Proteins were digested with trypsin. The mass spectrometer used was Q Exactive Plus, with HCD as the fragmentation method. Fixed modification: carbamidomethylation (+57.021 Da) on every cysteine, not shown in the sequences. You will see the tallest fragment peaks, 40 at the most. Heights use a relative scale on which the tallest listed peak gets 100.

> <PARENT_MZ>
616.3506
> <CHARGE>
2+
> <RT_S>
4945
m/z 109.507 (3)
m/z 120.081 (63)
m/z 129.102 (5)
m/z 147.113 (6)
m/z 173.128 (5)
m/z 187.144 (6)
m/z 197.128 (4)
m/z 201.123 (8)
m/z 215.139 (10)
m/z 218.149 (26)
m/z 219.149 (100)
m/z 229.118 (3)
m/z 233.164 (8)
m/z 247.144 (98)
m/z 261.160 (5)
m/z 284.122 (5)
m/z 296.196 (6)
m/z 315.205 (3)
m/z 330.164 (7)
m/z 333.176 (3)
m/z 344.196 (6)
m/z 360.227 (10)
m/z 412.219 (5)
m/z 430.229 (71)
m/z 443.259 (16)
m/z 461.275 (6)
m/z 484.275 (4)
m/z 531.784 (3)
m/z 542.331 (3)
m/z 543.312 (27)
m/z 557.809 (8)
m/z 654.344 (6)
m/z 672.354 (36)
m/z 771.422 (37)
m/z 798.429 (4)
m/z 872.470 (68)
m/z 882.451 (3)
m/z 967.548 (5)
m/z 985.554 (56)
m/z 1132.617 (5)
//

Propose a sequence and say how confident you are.
VFLTVELPDAK (prob. 99%)

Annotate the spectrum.
y1 at 147.11, y2 at 218.15, y3 at 333.18, y4 at 430.23, y5 at 543.31, y6 at 672.35, y7 at 771.42, y8 at 872.47, y9 at 985.55, y10 at 1132.62, b2 at 247.14, b3 at 360.23, b4 at 461.28, y1-H2O at 129.10, y2-NH3 at 201.12, y4-H2O at 412.22, y6-H2O at 654.34, y9-H2O at 967.55, y9-H2O++ at 484.28, y10-H2O++ at 557.81, b4-H2O at 443.26, b5-H2O at 542.33, a2 at 219.15, int. LT-CO at 187.14, int. LT-H2O at 197.13, int. LT at 215.14, int. VE at 229.12, int. FL-CO at 233.16, int. FL at 261.16, int. PDA at 284.12, int. TVE at 330.16, immonium F at 120.08

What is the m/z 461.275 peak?
The ion observed at m/z 461.275 is b4. It represents the first 4 residues (VFLT), charge 1+.

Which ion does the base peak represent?
You are looking at a2 at m/z 219.149, which corresponds to the first 2 residues (VF), charge 1+, minus CO.